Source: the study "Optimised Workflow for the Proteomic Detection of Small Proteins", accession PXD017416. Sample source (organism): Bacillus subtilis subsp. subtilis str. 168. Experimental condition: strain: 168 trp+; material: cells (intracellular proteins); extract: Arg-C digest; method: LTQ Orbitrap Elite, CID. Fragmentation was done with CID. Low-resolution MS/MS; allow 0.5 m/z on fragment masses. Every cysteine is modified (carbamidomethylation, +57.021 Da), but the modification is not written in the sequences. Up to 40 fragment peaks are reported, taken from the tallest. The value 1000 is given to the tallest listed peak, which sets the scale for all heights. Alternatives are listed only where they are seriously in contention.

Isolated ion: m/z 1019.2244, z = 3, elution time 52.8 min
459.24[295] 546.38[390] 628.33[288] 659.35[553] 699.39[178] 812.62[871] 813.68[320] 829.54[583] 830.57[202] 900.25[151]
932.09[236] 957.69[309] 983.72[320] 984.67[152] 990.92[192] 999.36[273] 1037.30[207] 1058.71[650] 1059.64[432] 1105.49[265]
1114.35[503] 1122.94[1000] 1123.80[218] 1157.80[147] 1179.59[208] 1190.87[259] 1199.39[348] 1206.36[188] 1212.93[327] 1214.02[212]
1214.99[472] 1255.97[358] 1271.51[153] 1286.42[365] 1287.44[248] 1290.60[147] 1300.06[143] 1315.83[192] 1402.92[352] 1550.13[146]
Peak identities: y4 = 459.24 | y5 = 546.38 | y6 = 659.35 | y8 = 829.54 | y9 = 957.69 | y10 = 1058.71 | y11 = 1157.80 | y13 = 1315.83 | y14 = 1402.92 | y15 = 1550.13 | y18++ = 932.09 | y20++ = 1037.30 | y22++ = 1122.94 | y23++ = 1179.59 | y24++ = 1214.99 | y25++ = 1271.51 | b6 = 628.33 | b7 = 699.39 | b8 = 812.62 | b10 = 983.72 | b22++ = 1114.35 | b24++ = 1199.39 | b25++ = 1255.97 | b8 isotope = 813.68 | y8 isotope = 830.57 | b10 isotope = 984.67 | y10 isotope = 1059.64
Peptide call: TGEKVIAIGNPLGQQFSGTVTQGIISGLNR
Confidence: very strong
PTMs: none; Elemental formula: C133H223N39O43; Precursor mass error: +1.7 ppm; Share of listed intensity explained: 77%; Bond coverage: 16 of 29; From protein: Serine protease Do-like HtrB (htrB, Q9R9I1); Protein's organism: Bacillus subtilis; Measured neutral mass: 3054.651 Da; Order not fixed by the main ion series: T1-V5, G9-N10, P11-L12, G13-Q15, G18-T19, G23-I24, G27-R30